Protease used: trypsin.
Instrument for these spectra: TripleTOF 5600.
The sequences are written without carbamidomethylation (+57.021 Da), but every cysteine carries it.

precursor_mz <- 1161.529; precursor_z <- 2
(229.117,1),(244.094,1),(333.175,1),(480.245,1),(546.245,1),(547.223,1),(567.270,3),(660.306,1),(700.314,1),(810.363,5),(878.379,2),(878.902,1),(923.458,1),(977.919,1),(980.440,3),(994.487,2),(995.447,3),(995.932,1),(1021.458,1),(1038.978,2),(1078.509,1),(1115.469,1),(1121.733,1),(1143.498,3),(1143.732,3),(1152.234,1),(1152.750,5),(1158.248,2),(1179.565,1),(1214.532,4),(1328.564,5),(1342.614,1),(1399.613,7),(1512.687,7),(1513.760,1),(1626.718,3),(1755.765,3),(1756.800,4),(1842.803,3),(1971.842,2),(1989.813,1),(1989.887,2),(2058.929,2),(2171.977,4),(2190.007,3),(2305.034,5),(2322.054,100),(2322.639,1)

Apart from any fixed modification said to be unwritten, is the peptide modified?
None.

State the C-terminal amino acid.
N, asparagine.

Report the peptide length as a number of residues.
Number of residues: 20.

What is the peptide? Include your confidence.
VEEINHEEYANALNESFSIN
Match probability: 0.99
Also possible: -

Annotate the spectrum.
229.117: b2, 333.175: y3, 480.245: y4, 567.270: y5, 700.314: b12++, 810.363: y7, 878.379: b15++, 923.458: y8, 980.440: b8, 994.487: y9, 995.447: b17++, 1038.978: b18++, 1143.498: b9, 1179.565: y11, 1214.532: b10, 1328.564: b11, 1342.614: y12, 1399.613: b12, 1512.687: b13, 1626.718: b14, 1755.765: b15, 1842.803: b16, 1971.842: b17-H2O, 1989.887: b17, 2058.929: b18-H2O, 2171.977: b19-H2O, 2190.007: b19, 2322.054: prec

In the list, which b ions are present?
b2, b8, b9, b10, b11, b12, b13, b14, b15, b16, b17, b18 and b19.